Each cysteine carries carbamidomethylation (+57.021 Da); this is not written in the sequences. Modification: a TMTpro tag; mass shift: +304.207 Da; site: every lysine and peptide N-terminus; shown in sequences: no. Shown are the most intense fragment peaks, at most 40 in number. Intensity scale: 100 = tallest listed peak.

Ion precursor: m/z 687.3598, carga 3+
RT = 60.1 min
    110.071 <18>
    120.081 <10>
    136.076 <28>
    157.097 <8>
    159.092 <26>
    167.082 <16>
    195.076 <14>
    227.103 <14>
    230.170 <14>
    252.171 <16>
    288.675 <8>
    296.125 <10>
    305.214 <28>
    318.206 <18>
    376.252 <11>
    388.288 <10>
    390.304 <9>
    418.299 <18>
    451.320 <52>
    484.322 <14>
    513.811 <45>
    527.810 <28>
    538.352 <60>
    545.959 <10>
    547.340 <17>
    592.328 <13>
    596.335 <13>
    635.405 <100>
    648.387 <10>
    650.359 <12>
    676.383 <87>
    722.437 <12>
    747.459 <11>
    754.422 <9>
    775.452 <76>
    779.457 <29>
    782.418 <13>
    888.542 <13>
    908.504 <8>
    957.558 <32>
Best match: IEEVLS[Phospho]PEGSPSK 0.90
Mods: phosphorylation on S6
Precursor error: -7.7 ppm
Intensity explained: 63%
Cleavages seen: 11 of 12
Protein match: Gamma-adducin (ADD3, Q9UEY8)
Protein positions: 668-680
Neutral mass: 2059.058 Da
Ion assignments: 227.103: int. PE, 305.214: whole tag, 318.206: y3^2+, 390.304: a1, 418.299: b1, 451.320: y1, 538.352: y2, 547.340: b2, 635.405: y3, 648.387: a3, 676.383: b3, 722.437: y4, 747.459: a4, 775.452: b4, 779.457: y5, 888.542: b5, 908.504: y6, 957.558: b6-98

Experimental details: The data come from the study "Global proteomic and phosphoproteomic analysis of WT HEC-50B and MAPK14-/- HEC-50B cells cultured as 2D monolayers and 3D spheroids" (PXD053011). Species: Homo sapiens. Proteins were cut into peptides with trypsin. Acquisition details: instrument Orbitrap Exploris 480, fragmentation HCD.